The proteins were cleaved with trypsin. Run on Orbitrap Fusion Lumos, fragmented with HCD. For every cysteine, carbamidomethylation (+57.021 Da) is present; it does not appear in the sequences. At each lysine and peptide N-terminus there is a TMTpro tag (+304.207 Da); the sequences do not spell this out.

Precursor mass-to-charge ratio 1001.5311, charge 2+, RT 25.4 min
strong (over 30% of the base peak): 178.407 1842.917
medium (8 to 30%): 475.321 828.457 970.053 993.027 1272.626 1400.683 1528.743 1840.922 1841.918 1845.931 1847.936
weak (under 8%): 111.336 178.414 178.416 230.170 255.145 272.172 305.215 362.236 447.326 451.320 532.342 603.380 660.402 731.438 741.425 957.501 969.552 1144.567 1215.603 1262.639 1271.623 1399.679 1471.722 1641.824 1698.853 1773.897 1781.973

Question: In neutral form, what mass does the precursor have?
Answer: Applying (m/z − 1.00728) × 2 yields 2001.048 Da.

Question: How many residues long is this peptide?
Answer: Residue count: 19.

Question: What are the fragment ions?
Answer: 255.145 -> y2-NH3, 272.172 -> y2, 305.215 -> tag ion, 362.236 -> b1, 447.326 -> a2, 475.321 -> b2, 532.342 -> b3, 603.380 -> b4, 660.402 -> b5, 731.438 -> b6, 741.425 -> y7, 828.457 -> y8, 957.501 -> y9, 1271.623 -> y13, 1272.626 -> y13 iso1, 1399.679 -> y15

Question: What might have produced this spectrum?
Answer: GLGAGAGAGEESPATSLPR (0.99)